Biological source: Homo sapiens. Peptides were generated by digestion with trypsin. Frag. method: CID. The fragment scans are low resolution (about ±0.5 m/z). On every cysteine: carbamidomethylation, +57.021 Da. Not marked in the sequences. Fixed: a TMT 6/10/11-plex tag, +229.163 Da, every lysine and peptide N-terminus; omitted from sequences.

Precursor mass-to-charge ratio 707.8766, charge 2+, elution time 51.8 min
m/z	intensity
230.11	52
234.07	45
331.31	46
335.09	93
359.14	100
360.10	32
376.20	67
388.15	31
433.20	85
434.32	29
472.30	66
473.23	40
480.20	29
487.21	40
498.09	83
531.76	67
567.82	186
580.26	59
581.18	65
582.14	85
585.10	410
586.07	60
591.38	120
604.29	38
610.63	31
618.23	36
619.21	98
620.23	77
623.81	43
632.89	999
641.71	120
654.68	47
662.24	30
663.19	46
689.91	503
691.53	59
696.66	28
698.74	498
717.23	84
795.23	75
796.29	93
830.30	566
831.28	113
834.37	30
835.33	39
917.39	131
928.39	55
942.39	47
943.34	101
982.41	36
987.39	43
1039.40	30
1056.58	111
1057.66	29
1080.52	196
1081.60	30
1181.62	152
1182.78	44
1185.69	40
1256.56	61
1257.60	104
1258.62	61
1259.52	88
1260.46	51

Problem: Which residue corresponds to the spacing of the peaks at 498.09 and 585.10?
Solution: Observed 87.01, residue mass 87.03, matched to serine (S).

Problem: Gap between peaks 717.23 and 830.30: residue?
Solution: Delta = 113.07; match: leucine or isoleucine (L/I) (residue mass 113.08).

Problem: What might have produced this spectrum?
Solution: TCLLISYTTN (secure)

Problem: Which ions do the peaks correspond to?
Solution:
m/z 234.07: y2
m/z 335.09: y3
m/z 480.20: y4-H2O
m/z 498.09: y4
m/z 585.10: y5
m/z 604.29: b3
m/z 698.74: precursor-H2O²⁺
m/z 717.23: b4
m/z 830.30: b5
m/z 831.28: b5+i
m/z 917.39: b6
m/z 1080.52: b7
m/z 1081.60: b7+i
m/z 1181.62: b8
m/z 1182.78: b8+i

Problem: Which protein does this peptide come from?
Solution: Cell division control protein 42 homolog (CDC42, P60953), residues 17 to 26; it is shared, with other genes numbering 3.